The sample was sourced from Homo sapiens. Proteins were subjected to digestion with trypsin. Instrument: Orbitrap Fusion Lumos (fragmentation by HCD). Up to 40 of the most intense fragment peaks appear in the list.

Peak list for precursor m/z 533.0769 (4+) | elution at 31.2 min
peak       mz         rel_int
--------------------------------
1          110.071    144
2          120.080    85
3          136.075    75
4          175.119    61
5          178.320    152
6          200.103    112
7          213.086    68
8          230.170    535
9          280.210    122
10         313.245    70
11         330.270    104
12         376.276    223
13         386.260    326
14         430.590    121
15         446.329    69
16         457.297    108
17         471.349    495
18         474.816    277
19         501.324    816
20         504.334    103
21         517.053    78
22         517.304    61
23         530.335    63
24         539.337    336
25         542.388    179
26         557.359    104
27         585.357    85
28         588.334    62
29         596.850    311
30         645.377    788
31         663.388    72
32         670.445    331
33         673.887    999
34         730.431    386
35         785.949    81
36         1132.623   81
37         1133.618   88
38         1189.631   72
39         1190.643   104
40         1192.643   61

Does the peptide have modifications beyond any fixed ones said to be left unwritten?
Yes: a TMT 6/10/11-plex tag on K2, a TMT 6/10/11-plex tag on K11 and a TMT 6/10/11-plex tag on K13.

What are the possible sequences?
LK[+229.1629]AQLGPDESK[+229.1629]QK[+229.1629]
ID confidence: 99%

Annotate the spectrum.
376.276,y1 +K[+229.1629]
504.334,y2 +Q
474.816,y4++ +SK[+229.1629]
539.337,y5++ +E
596.850,y6++ +D
645.377,y7++ +P
430.590,y7+++
673.887,y8++ +G
730.431,y9++ +L
471.349,b2 +LK[+229.1629]
542.388,b3 +A
670.445,b4 +Q
530.335,y5-H2O++
588.334,y6-NH3++
785.949,y10-NH3++
200.103,internal AQ
213.086,internal PD
557.359,internal K[+229.1629]AQ
230.170,whole tag